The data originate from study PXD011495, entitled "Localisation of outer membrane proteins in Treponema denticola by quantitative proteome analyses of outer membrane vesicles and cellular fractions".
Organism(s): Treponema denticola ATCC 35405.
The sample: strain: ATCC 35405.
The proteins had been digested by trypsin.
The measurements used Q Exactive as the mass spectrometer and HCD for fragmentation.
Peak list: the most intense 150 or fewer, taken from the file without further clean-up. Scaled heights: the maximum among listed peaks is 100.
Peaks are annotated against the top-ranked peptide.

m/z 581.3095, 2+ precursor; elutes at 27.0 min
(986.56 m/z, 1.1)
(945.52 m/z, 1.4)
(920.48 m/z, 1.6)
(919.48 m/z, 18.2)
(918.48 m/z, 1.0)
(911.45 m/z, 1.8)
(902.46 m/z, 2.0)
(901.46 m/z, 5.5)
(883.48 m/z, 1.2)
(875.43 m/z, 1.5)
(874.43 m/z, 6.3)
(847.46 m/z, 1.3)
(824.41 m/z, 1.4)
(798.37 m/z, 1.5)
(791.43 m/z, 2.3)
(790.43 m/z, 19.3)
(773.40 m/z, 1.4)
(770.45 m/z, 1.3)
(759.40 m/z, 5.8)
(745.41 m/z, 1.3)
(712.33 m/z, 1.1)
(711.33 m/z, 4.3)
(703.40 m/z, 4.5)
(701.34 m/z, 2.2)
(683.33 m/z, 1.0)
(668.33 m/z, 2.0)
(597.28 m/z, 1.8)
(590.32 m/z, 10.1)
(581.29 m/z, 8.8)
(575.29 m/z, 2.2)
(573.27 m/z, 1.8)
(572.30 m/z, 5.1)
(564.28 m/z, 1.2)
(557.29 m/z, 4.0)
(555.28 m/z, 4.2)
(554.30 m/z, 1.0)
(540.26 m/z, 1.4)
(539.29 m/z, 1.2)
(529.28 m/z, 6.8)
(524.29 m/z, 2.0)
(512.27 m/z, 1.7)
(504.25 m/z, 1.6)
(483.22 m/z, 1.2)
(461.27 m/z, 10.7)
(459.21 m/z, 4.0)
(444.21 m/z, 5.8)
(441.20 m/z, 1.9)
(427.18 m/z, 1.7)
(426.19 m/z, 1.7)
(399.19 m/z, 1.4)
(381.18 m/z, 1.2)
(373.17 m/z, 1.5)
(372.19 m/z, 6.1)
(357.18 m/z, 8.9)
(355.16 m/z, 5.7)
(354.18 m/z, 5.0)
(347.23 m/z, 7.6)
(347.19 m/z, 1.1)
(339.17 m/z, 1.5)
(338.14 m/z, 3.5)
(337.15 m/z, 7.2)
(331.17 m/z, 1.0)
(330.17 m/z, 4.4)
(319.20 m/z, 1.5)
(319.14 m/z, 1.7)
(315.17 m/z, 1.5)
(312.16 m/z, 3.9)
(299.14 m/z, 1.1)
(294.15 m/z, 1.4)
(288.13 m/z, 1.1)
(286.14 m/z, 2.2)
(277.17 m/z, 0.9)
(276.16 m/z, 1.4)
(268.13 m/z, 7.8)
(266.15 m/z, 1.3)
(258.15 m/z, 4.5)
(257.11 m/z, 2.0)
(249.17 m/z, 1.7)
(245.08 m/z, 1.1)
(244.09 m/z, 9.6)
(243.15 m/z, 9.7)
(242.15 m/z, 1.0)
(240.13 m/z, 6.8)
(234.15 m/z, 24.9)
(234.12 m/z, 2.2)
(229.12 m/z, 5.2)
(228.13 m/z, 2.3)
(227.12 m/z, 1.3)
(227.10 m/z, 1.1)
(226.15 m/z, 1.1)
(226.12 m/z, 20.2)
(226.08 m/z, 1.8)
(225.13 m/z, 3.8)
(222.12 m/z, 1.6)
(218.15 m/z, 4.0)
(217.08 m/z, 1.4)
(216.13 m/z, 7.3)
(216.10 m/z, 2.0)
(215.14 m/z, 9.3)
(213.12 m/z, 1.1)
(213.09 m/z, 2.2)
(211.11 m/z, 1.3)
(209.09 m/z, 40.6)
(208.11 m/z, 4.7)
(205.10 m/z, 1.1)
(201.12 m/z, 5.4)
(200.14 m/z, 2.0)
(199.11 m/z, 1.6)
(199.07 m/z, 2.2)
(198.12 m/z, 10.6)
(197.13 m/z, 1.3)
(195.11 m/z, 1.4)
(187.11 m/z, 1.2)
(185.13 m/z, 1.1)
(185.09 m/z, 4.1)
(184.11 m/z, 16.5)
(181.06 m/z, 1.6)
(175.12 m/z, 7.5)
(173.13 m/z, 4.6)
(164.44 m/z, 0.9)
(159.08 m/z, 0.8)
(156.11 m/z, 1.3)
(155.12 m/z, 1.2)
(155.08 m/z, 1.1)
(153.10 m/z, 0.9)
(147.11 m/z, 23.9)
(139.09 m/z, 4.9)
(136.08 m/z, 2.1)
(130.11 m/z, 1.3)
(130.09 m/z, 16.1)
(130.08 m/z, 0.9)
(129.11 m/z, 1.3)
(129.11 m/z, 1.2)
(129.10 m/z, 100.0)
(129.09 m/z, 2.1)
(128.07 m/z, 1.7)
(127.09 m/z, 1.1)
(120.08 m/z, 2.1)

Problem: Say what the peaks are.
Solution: 129.10 y1-H2O, 234.15 y2, 147.11 y1, 226.12 b2-NH3, 790.43 y7, 919.48 y8, 130.09 y1-NH3, 461.27 y4, 590.32 y5, 243.15 b2, 357.18 internal IEN, 347.23 y3, 216.13 y2-H2O, 372.19 b3, 444.21 internal SIEN, 355.16 b3-NH3, 901.46 y8-H2O, 572.30 b5, 354.18 b3-H2O, 703.40 y6, 330.17 internal ESI, 555.28 b5-NH3, 312.16 internal ESI-H2O, 225.13 b2-H2O, 791.43 y7 13C, 701.34 b6, 524.29 y9^2+, 902.46 y8-NH3, 911.45 b8-NH3, 920.48 y8 13C, 315.17 internal NLS, 339.17 internal IEN-H2O, 798.37 b7-NH3, 773.40 y7-NH3, 399.19 b7-H2O^2+, 227.12 b2-NH3 13C, 554.30 b5-H2O, 683.33 b6-H2O

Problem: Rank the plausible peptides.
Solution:
1. NKESIENLSK (secure, 99%)

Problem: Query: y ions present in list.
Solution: y1, y2, y3, y4, y5, y6, y7, y8 and y9.